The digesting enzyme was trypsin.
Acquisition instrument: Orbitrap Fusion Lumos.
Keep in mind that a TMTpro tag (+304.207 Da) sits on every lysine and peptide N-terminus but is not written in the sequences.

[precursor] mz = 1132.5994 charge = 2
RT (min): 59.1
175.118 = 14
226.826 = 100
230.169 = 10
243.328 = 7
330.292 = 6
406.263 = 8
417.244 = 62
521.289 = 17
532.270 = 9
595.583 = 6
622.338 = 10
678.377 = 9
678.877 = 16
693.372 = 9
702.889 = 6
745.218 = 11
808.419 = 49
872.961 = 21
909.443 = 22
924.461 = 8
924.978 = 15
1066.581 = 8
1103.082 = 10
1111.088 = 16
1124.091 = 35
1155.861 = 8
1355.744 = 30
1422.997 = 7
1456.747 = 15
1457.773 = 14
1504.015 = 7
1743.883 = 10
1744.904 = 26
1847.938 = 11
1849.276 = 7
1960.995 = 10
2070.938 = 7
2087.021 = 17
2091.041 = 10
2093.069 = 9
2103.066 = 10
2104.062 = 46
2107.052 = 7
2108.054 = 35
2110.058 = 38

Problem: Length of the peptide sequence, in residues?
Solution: It has 14 residues.

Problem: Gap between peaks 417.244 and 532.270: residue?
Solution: The two peaks differ by 115.026; this matches aspartate (D), residue mass 115.027.

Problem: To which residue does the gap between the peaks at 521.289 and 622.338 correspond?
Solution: Here the gap is 101.049, a match for threonine (T) with its residue mass of 101.048.

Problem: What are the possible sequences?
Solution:
1) TDTATDKDYLDIER: confident

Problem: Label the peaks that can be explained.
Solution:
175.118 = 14 y1
226.826 = 100 ?
230.169 = 10 ?
243.328 = 7 ?
330.292 = 6 ?
406.263 = 8 b1
417.244 = 62 y3
521.289 = 17 b2
532.270 = 9 y4
595.583 = 6 ?
622.338 = 10 b3
678.377 = 9 y8^2+
678.877 = 16 ?
693.372 = 9 b4
702.889 = 6 ?
745.218 = 11 ?
808.419 = 49 y6
872.961 = 21 ?
909.443 = 22 b6
924.461 = 8 ?
924.978 = 15 ?
1066.581 = 8 ?
1103.082 = 10 ?
1111.088 = 16 ?
1124.091 = 35 prec-NH3^2+
1155.861 = 8 ?
1355.744 = 30 y8
1422.997 = 7 ?
1456.747 = 15 ?
1457.773 = 14 ?
1504.015 = 7 ?
1743.883 = 10 y12
1744.904 = 26 ?
1847.938 = 11 b11
1849.276 = 7 ?
1960.995 = 10 ?
2070.938 = 7 ?
2087.021 = 17 ?
2091.041 = 10 ?
2093.069 = 9 ?
2103.066 = 10 ?
2104.062 = 46 ?
2107.052 = 7 ?
2108.054 = 35 ?
2110.058 = 38 ?

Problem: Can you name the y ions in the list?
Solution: y1, y3, y4, y6, y8 and y12.

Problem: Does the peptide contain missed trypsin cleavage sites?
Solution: 1 missed: after K7.

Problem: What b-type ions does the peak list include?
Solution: b1, b2, b3, b4, b6 and b11.